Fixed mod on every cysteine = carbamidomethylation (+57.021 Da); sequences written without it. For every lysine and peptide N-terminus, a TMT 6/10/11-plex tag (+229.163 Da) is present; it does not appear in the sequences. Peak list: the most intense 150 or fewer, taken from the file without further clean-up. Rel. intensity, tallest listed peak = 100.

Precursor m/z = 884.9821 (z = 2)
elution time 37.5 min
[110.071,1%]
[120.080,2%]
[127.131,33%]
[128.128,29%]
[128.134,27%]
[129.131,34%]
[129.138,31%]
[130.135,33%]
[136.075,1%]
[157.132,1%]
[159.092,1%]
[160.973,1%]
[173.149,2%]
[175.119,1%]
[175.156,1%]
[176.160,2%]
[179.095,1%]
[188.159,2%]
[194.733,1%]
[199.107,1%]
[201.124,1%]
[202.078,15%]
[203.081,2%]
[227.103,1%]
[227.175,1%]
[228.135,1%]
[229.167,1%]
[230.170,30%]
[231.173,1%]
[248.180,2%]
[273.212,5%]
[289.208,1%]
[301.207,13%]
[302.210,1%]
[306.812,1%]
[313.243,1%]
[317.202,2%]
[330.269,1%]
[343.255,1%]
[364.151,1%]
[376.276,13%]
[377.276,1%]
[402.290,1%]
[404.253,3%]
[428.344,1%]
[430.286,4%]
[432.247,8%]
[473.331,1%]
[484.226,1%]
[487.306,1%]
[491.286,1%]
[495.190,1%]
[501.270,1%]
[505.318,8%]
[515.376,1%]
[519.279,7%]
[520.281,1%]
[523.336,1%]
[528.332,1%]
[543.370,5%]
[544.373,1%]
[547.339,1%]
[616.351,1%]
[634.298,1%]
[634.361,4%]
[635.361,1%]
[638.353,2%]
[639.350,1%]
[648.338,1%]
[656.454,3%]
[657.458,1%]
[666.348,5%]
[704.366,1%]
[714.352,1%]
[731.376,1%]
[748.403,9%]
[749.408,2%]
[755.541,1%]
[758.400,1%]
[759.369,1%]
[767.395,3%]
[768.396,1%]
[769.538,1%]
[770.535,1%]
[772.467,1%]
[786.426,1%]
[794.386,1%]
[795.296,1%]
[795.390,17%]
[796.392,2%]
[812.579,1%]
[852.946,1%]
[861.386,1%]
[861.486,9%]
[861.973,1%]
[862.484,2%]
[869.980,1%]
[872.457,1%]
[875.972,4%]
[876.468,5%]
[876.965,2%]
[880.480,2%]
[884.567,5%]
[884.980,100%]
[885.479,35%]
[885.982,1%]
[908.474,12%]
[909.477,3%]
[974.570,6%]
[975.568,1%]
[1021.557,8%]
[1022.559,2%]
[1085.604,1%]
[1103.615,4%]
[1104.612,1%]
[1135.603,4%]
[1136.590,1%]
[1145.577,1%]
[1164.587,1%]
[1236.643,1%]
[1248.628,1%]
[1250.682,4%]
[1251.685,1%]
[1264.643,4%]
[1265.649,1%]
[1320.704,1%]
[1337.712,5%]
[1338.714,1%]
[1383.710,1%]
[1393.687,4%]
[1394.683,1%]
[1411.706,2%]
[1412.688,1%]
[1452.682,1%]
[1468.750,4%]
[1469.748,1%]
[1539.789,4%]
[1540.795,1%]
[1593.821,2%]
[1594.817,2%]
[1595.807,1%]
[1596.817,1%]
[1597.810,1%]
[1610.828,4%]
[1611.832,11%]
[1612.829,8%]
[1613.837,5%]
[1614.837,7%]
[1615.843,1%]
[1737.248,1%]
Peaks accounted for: 376.276 is y1 +K, 505.318 is y2 +E, 634.361 is y3 +E, 748.403 is y4 +N, 861.486 is y5 +L, 974.570 is y6 +L, 1103.615 is y7 +E, 1250.682 is y8 +F, 1337.712 is y9 +S, 1468.750 is y10 +M, 301.207 is b1 +A, 432.247 is b2 +M, 519.279 is b3 +S, 666.348 is b4 +F, 795.390 is b5 +E, 908.474 is b6 +L, 1021.557 is b7 +L, 1135.603 is b8 +N, 1264.643 is b9 +E, 1393.687 is b10 +E, 487.306 is y2-18, 616.351 is y3-18, 731.376 is y4-17, 1085.604 is y7-18, 501.270 is b3-18, 648.338 is b4-18, 273.212 is a1, 404.253 is a2, 491.286 is a3, 638.353 is a4, 767.395 is a5, 880.480 is a6, 1236.643 is a9, 875.972 is p-18(2+), 876.468 is p-17(2+), 884.980 is p(2+), 227.175 is int(LL), 228.135 is int(LN), 364.151 is int(SFE), 495.190 is int(MSFE), 120.080 is immonium F, 230.170 is tag ion, 127.131 is reporter ion, 128.128 is reporter ion, 128.134 is reporter ion, 129.131 is reporter ion, 129.138 is reporter ion, 130.135 is reporter ion, 231.173 is tag ion+i, 302.210 is b1+i, 377.276 is y1+i, 520.281 is b3+i, 635.361 is y3+i, 639.350 is a4+i, 749.408 is y4+i, 768.396 is a5+i, 796.392 is b5+i, 862.484 is y5+i, 876.965 is p-17(2+)+i, 885.479 is p(2+)+i, 885.982 is p(2+)+2i, 909.477 is b6+i, 975.568 is y6+i, 1022.559 is b7+i, 1104.612 is y7+i, 1251.685 is y8+i, 1265.649 is b9+i, 1338.714 is y9+i, 1394.683 is b10+i, 1469.748 is y10+i
Peptide candidates:
1) AMSFELLNEEK, probability 99%
Chemical formula: C73[13C]8H131N15[15N]2O24S
Calculated mass: 1767.9483 Da
Bond coverage: 10 of 10
Neutral mass: 1767.950 Da
Residues whose order the peaks leave open: none

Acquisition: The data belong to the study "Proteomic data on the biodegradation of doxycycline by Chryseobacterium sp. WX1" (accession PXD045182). Taxon: Chryseobacterium sp. P567. Sample details: strain: WX1; material: cells; time: 24 h; medium: doxycycline degradation medium. The protease used was trypsin. The peptide ions were fragmented by HCD; the mass spectrometer was Orbitrap Exploris 480.